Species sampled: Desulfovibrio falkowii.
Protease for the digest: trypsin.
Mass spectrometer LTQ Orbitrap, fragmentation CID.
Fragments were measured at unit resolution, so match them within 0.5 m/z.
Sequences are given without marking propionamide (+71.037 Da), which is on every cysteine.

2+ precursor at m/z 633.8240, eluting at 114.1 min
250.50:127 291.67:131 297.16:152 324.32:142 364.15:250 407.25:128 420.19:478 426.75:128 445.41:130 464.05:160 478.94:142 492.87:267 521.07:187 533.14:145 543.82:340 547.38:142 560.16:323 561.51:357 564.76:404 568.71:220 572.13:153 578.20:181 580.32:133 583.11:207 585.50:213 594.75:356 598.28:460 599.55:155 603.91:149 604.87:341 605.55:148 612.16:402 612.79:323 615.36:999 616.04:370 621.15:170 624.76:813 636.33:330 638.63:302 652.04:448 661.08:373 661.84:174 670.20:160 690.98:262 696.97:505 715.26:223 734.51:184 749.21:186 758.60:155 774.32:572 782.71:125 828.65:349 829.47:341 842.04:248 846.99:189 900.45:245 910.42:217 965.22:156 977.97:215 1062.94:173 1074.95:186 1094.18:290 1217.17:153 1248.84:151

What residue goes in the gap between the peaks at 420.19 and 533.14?
For a gap of 112.95, the match is leucine or isoleucine (L/I), with residue mass 113.08.

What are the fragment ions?
y4	420.19
y5	533.14
y7	661.08
y8	774.32
b3	364.15
b4	492.87
a5	578.20
precursor-H2O++	624.76

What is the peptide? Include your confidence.
DFTELGALMAAK
Estimated confidence: 0.99
Could also be: n/a

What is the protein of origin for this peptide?
Insulinase family protein (Defa_23840, A0ABQ0EBC3), residues 583 to 594.